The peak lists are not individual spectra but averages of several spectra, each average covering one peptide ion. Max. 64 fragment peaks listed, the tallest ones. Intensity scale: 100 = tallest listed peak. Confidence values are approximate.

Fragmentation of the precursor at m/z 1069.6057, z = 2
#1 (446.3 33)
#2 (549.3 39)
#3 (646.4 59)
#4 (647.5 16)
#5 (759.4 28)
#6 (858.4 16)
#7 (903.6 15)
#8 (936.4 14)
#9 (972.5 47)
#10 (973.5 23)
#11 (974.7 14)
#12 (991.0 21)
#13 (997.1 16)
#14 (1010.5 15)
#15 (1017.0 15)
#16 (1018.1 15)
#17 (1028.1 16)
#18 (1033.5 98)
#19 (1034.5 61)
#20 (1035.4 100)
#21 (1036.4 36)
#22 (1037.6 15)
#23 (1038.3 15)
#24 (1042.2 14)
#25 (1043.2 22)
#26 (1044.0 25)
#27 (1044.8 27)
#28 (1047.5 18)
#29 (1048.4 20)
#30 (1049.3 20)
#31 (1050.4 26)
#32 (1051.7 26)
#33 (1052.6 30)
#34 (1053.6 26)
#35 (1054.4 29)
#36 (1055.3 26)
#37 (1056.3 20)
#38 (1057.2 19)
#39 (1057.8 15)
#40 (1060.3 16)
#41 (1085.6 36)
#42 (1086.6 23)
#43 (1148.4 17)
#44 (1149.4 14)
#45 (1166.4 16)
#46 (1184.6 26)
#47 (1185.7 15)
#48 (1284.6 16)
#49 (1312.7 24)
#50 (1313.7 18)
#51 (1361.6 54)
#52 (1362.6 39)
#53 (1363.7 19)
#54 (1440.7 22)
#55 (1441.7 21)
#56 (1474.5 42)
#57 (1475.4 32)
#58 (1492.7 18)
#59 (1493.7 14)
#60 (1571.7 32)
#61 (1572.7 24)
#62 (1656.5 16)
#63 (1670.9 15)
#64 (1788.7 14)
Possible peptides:
#1 EPLQVMQQVLNVISLLWK (99%)
Chemical formula: C99H164N24O26S | Intensity explained: 50% | Bond coverage: 11 of 17
Peaks accounted for: 446.3 (y3); 549.3 (b5-H2O); 646.4 (y5); 647.5 (y5+i); 759.4 (y6); 858.4 (y7); 936.4 (b8-H2O); 972.5 (y8); 973.5 (y8+i); 1035.4 (b9-H2O); 1036.4 (b9-H2O+i); 1085.6 (y9); 1086.6 (y9+i); 1148.4 (b10-H2O); 1149.4 (b10-H2O+i); 1166.4 (b10); 1184.6 (y10); 1185.7 (y10+i); 1312.7 (y11); 1313.7 (y11+i); 1361.6 (b12-H2O); 1362.6 (b12-H2O+i); 1440.7 (y12); 1441.7 (y12+i); 1492.7 (b13); 1493.7 (b13+i); 1571.7 (y13); 1572.7 (y13+i); 1670.9 (y14)

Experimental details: organism=Rattus norvegicus. Frag. method: CID. Expect fragment mass errors of up to 0.5 m/z.